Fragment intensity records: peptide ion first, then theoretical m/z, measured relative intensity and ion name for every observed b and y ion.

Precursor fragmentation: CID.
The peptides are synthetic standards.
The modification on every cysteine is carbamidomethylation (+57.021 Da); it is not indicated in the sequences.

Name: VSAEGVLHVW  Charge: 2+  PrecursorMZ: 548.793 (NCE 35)
187.108: 0.160 "b2"
205.097: 0.290 "y1"
258.145: 0.050 "b3"
304.166: 0.290 "y2"
327.192: 0.030 "y5++"
387.187: 0.290 "b4"
397.214: 0.060 "b8++"
420.224: 0.020 "y7++"
441.224: 0.410 "y3"
444.209: 0.120 "b5"
446.748: 0.130 "b9++"
455.743: 0.410 "y8++"
499.259: 0.110 "y9++"
554.309: 0.390 "y4"
653.377: 0.210 "y5"
656.361: 0.160 "b7"
710.398: 1.000 "y6"
793.420: 0.450 "b8"
839.441: 0.390 "y7"
892.489: 0.710 "b9"
910.478: 0.790 "y8"
997.510: 0.240 "y9"

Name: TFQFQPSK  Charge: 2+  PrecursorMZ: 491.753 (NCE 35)
249.123: 0.290 "b2"
331.198: 0.370 "y3"
367.695: 0.150 "y6++"
377.182: 0.100 "b3"
441.229: 0.060 "y7++"
459.256: 0.070 "y4"
524.250: 0.070 "b4"
606.325: 0.360 "y5"
652.309: 0.170 "b5"
734.383: 1.000 "y6"
836.394: 0.040 "b7"

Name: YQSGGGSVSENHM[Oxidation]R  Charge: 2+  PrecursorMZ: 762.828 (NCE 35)
292.129: 0.217 "b2"
322.154: 0.130 "y2"
379.161: 0.054 "b3"
436.183: 0.022 "b4"
459.213: 0.109 "y3"
488.219: 0.011 "y8++"
493.204: 0.022 "b5"
516.730: 0.022 "y9++"
545.241: 0.054 "y10++"
550.226: 0.033 "b6"
573.256: 0.435 "y4"
602.255: 0.033 "b12++"
617.267: 1.000 "y12++"
637.258: 0.043 "b7"
681.297: 0.065 "y13++"
702.299: 0.152 "y5"
736.326: 0.228 "b8"
789.331: 0.696 "y6"
823.358: 0.022 "b9"
888.399: 0.239 "y7"
952.401: 0.043 "b10"
975.431: 0.163 "y8"
1032.453: 0.174 "y9"
1066.444: 0.043 "b11"
1089.474: 0.141 "y10"
1146.496: 0.228 "y11"
1203.503: 0.185 "b12"
1233.528: 0.685 "y12"
1350.538: 0.054 "b13"

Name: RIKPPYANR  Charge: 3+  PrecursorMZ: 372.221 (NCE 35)
175.119: 0.060 "y1"
180.603: 0.010 "y3++"
248.174: 0.570 "b4++"
262.135: 0.020 "y4++"
270.192: 0.070 "b2"
289.162: 0.060 "y2"
296.700: 0.200 "b5++"
310.661: 0.170 "y5++"
359.188: 1.000 "y6++"
360.199: 0.450 "y3"
378.232: 0.080 "b6++"
398.287: 0.650 "b3"
413.750: 0.060 "b7++"
423.235: 0.040 "y7++"
470.772: 0.040 "b8++"
479.777: 0.130 "y8++"
495.340: 0.080 "b4"
523.262: 0.360 "y4"
620.315: 0.430 "y5"
717.368: 0.080 "y6"

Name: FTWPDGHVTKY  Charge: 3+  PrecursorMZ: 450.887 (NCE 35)
182.081: 0.340 "y1"
249.123: 0.260 "b2"
310.176: 0.030 "y2"
410.203: 0.060 "y7++"
411.224: 0.060 "y3"
421.185: 0.020 "b7++"
435.203: 0.210 "b3"
458.730: 0.250 "y8++"
510.292: 0.020 "y4"
521.243: 0.020 "b9++"
551.769: 1.000 "y9++"
585.291: 0.200 "b10++"
602.293: 0.160 "y10++"
647.282: 0.040 "b5"
704.304: 0.020 "b6"
819.400: 0.020 "y7"
916.452: 0.030 "y8"

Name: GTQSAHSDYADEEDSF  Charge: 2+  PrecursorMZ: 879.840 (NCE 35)
368.145: 0.030 "y3"
374.167: 0.040 "b4"
445.204: 0.020 "b5"
497.188: 0.050 "y4"
567.228: 0.010 "b11++"
582.263: 0.050 "b6"
626.230: 0.070 "y5"
631.750: 0.070 "b12++"
669.295: 0.040 "b7"
696.271: 0.130 "b13++"
741.257: 0.100 "y6"
753.784: 0.400 "b14++"
784.322: 0.140 "b8"
797.300: 1.000 "b15++"
800.805: 0.090 "y14++"
812.294: 0.130 "y7"
851.329: 0.020 "y15++"
947.385: 0.290 "b9"
975.358: 0.090 "y8"
1018.422: 0.370 "b10"
1090.385: 0.010 "y9"
1133.449: 0.280 "b11"
1177.417: 0.030 "y10"
1262.492: 0.310 "b12"
1314.476: 0.040 "y11"
1385.513: 0.020 "y12"
1391.535: 0.240 "b13"
1472.545: 0.050 "y13"
1506.562: 0.110 "b14"

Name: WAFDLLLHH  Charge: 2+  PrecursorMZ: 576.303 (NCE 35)
258.124: 0.330 "b2"
260.156: 0.010 "y4++"
293.136: 0.060 "y2"
405.192: 0.150 "b3"
406.220: 0.260 "y3"
447.745: 0.310 "y7++"
483.264: 0.130 "y8++"
498.769: 0.050 "b8++"
519.304: 0.360 "y4"
520.219: 0.200 "b4"
632.388: 0.300 "y5"
633.303: 0.080 "b5"
746.387: 0.110 "b6"
747.415: 0.590 "y6"
859.471: 0.050 "b7"
894.483: 1.000 "y7"
965.520: 0.180 "y8"
996.530: 0.350 "b8"

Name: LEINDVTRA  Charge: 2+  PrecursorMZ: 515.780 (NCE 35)
243.134: 0.610 "b2"
246.156: 0.080 "y2"
347.204: 0.270 "y3"
356.218: 0.110 "b3"
394.717: 0.150 "y7++"
446.272: 0.190 "y4"
459.238: 0.030 "y8++"
470.261: 0.060 "b4"
471.256: 0.610 "b8++"
561.299: 0.190 "y5"
585.288: 0.090 "b5"
675.342: 0.560 "y6"
684.356: 0.060 "b6"
785.404: 0.030 "b7"
788.426: 1.000 "y7"
917.469: 0.050 "y8"